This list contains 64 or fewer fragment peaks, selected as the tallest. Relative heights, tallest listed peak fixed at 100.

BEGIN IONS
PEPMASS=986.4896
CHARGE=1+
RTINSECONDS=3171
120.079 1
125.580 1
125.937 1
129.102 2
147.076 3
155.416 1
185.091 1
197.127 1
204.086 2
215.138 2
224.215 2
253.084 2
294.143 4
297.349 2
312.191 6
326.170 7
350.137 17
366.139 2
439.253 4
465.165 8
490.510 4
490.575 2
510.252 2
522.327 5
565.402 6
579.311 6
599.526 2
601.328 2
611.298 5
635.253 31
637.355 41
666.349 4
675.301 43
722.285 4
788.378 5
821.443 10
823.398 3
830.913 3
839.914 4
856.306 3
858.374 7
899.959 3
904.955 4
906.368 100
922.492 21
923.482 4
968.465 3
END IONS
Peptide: TPLPIDPSM(+15.99) - high, 99%
Mods: oxidation on M9 | Elemental formula: C43H71N9O15S | Monoisotopic mass: 985.4790 Da | Mass error: +3.3 ppm | Explained intensity: 45% | Bond coverage: 6 of 8 | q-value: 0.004 | Residues the ladder does not order: T1-P2, P4-I5
Peak labels: {"253.084": "y2", "350.137": "y3", "465.165": "y4", "675.301": "y6", "788.378": "y7", "312.191": "b3", "522.327": "b5", "637.355": "b6", "821.443": "b8", "611.298": "y6-64", "922.492": "parent-64", "968.465": "parent-18", "326.170": "int. PID", "439.253": "int. LPID", "510.252": "int. PIDPS"}

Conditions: Sample organism: Homo sapiens. Protease: none. Spectrometer: Q Exactive.